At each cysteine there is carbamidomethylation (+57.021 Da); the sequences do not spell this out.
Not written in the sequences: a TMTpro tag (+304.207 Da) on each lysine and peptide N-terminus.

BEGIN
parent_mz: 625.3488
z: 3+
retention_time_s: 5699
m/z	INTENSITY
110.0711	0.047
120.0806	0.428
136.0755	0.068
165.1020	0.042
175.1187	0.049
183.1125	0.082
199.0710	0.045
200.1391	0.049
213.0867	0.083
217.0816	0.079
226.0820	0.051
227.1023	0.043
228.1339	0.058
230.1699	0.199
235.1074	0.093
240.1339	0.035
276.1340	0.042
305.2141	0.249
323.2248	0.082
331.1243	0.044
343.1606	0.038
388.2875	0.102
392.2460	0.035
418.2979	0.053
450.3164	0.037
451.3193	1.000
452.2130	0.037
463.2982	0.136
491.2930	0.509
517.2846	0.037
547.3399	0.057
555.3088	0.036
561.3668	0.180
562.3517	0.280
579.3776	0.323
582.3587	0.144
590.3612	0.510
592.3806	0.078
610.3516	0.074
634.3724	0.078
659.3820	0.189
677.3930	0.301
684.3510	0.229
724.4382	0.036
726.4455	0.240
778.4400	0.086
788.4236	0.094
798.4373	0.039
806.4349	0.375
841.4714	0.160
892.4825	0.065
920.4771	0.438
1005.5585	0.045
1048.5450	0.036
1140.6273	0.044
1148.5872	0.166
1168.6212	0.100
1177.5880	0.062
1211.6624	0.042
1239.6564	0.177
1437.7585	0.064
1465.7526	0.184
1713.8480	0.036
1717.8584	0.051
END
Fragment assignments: 120.0806: immonium F | 199.0710: internal SE-H2O | 200.1391: internal NL-CO | 217.0816: internal SE | 228.1339: internal NL | 276.1340: internal FQ | 305.2141: whole tag | 331.1243: internal SEN | 343.1606: internal NLD | 451.3193: y1 | 463.2982: a1 | 491.2930: b1 | 561.3668: y2-H2O | 562.3517: y2-NH3 | 579.3776: y2 | 590.3612: b2 | 659.3820: b3-H2O | 677.3930: b3 | 726.4455: y3 | 778.4400: a4 | 788.4236: b4-H2O | 806.4349: b4 | 841.4714: y4 | 892.4825: a5 | 920.4771: b5 | 1148.5872: b7
Likeliest peptide: WVSENLDFQK
Confidence: 0.99
Next best: none found
Monoisotopic mass: 1873.0231 Da
Precursor mass error: +0.8 ppm
Share of listed intensity explained: 69%
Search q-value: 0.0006
Organism: Mus musculus
Observed mass: 1873.025 Da

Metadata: The biological material was derived from Mus musculus. Sample details: material: chondrocytes; extract: total protein (unenriched); fraction: 09. The sample was digested using trypsin. Recorded on Orbitrap Fusion Lumos.